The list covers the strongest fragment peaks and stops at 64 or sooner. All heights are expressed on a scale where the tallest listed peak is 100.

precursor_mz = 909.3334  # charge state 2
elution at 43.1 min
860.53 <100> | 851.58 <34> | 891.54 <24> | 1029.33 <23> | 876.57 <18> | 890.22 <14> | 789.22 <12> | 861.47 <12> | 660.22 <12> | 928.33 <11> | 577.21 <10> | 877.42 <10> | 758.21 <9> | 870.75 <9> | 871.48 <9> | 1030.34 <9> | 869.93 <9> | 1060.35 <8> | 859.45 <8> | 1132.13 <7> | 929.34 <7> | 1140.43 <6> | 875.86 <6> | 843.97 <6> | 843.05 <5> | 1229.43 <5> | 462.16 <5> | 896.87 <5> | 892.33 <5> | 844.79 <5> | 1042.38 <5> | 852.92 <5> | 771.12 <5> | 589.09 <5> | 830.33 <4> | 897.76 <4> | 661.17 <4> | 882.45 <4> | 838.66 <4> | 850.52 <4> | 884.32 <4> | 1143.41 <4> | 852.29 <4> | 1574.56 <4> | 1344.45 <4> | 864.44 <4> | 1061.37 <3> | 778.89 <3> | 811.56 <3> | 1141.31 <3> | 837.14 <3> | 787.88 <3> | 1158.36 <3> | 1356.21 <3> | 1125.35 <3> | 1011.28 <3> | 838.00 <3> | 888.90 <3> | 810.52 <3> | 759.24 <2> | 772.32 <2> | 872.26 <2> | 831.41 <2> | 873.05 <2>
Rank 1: C[Carbamidomethyl]S[Phospho]ERWETM[Oxidation]S[Phospho]AKEK (confidence 80%); else C[Carbamidomethyl]S[Phospho]ERWET[Phospho]M[Oxidation]SAKEK (confidence 10%)
Too few site-determining ions to place the modification firmly.
From protein: HMG-L6 (Hmgl6, Q8CH24)
Residues: 52-64
Species: Mus musculus
Measured neutral mass: 1816.652 Da
Annotated peaks (top candidate):
860.53 <100> precursor-H3PO4²⁺ | 851.58 <34> ? | 891.54 <24> ? | 1029.33 <23> b7 | 876.57 <18> ? | 890.22 <14> y7 | 789.22 <12> y6 | 861.47 <12> ? | 660.22 <12> ? | 928.33 <11> b6 | 577.21 <10> ? | 877.42 <10> ? | 758.21 <9> ? | 870.75 <9> ? | 871.48 <9> ? | 1030.34 <9> b7 iso1 | 869.93 <9> ? | 1060.35 <8> ? | 859.45 <8> ? | 1132.13 <7> ? | 929.34 <7> b6 iso1 | 1140.43 <6> ? | 875.86 <6> ? | 843.97 <6> ? | 843.05 <5> ? | 1229.43 <5> ? | 462.16 <5> ? | 896.87 <5> ? | 892.33 <5> ? | 844.79 <5> ? | 1042.38 <5> ? | 852.92 <5> ? | 771.12 <5> ? | 589.09 <5> ? | 830.33 <4> b6-H3PO4 | 897.76 <4> ? | 661.17 <4> ? | 882.45 <4> ? | 838.66 <4> ? | 850.52 <4> ? | 884.32 <4> ? | 1143.41 <4> ? | 852.29 <4> ? | 1574.56 <4> ? | 1344.45 <4> y10-NH3 | 864.44 <4> ? | 1061.37 <3> ? | 778.89 <3> ? | 811.56 <3> ? | 1141.31 <3> ? | 837.14 <3> ? | 787.88 <3> ? | 1158.36 <3> b8-H2O | 1356.21 <3> ? | 1125.35 <3> ? | 1011.28 <3> b7-H2O | 838.00 <3> ? | 888.90 <3> ? | 810.52 <3> ? | 759.24 <2> ? | 772.32 <2> ? | 872.26 <2> ? | 831.41 <2> b6-H3PO4 iso1 | 873.05 <2> ?

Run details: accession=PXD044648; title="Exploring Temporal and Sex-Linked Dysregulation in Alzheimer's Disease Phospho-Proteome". The sample was sourced from Mus musculus. Sample conditions: material: hippocampus; time: 9 months of age; extract: TiO2-enriched phosphopeptides. Enzymatic digestion was performed using trypsin. MS2 spectra: CID, acquired on LTQ Orbitrap Elite. MS2 resolution: low (0.5 m/z tolerance).